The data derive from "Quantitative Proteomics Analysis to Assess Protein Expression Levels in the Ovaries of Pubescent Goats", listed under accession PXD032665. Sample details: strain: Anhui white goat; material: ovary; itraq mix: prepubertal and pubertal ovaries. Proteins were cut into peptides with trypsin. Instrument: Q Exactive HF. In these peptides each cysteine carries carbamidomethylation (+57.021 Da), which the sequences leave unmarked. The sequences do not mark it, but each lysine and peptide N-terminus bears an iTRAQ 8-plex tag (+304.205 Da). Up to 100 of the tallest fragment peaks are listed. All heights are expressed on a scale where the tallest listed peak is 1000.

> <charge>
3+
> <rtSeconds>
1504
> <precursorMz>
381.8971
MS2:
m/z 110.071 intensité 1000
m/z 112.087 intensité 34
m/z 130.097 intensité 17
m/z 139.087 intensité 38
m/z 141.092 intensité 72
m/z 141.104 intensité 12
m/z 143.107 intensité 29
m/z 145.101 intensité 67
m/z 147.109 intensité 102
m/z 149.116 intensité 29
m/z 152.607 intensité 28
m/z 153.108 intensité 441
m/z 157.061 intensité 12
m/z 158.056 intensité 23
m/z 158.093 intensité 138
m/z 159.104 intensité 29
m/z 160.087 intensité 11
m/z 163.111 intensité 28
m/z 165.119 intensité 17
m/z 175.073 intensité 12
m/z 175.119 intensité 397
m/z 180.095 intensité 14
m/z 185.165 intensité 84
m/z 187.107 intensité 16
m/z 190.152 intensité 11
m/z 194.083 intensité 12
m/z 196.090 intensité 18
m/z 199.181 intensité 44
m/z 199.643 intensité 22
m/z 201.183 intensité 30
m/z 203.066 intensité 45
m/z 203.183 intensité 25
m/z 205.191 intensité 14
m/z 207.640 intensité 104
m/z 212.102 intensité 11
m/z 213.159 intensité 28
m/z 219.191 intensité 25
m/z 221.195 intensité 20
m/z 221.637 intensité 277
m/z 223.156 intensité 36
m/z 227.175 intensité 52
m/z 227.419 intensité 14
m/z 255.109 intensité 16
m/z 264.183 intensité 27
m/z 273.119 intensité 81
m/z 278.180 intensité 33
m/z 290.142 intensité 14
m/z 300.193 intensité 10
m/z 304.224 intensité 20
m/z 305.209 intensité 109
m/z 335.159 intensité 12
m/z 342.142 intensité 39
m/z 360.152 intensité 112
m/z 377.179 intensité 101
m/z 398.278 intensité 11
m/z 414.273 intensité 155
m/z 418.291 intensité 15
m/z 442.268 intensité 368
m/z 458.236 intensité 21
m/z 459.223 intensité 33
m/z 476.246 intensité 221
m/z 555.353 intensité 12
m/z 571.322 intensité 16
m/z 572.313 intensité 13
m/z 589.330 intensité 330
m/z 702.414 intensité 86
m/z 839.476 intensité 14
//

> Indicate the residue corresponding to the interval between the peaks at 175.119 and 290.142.
Delta = 115.023; match: aspartate (D) (residue mass 115.027).

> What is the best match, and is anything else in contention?
HILVSDR
Assignment confidence: 99%

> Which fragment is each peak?
immonium H = 110.071, immonium R-NH3 = 112.087, y1-NH3 = 158.093, internal SD-CO = 175.073, y1 = 175.119, internal LV-CO = 185.165, internal VS = 187.107, internal IL-CO = 199.181, internal SD = 203.066, internal LV = 213.159, b1²⁺ = 221.637, internal IL = 227.175, y2-NH3 = 273.119, b2²⁺ = 278.180, y2 = 290.142, internal LVS = 300.193, y3-NH3 = 360.152, y3 = 377.179, a1 = 414.273, b1 = 442.268, y4-H2O = 458.236, y4-NH3 = 459.223, y4 = 476.246, b2 = 555.353, y5-H2O = 571.322, y5-NH3 = 572.313, y5 = 589.330, y6 = 702.414